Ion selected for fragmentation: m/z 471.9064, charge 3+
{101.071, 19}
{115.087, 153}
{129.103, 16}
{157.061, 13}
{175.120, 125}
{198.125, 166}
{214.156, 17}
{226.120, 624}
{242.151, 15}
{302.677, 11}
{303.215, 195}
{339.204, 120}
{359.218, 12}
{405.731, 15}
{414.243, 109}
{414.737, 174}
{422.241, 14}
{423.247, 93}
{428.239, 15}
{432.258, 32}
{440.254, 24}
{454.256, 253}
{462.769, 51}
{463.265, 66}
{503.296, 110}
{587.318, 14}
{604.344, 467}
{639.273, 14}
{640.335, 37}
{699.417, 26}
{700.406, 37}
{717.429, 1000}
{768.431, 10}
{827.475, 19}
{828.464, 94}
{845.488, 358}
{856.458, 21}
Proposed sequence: TGHEVDPAEIFAK
Reliability: weak, 60%
Close rivals: something else (weak, 40%)
Explained peaks: 129.103 [y1-H2O], 639.273 [b6]

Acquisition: In terms of species, the sample is from Acididesulfobacillus acetoxydans. Experimental condition: strain: DSM 29876; material: cells; medium: anoxic basal medium with glycerol and yeast extract; time: mid-exponential phase; treatment: sulfate as electron acceptor (20 mM sulfate). Digest: trypsin. MS/MS on Orbitrap Exploris 480, fragmentation by HCD.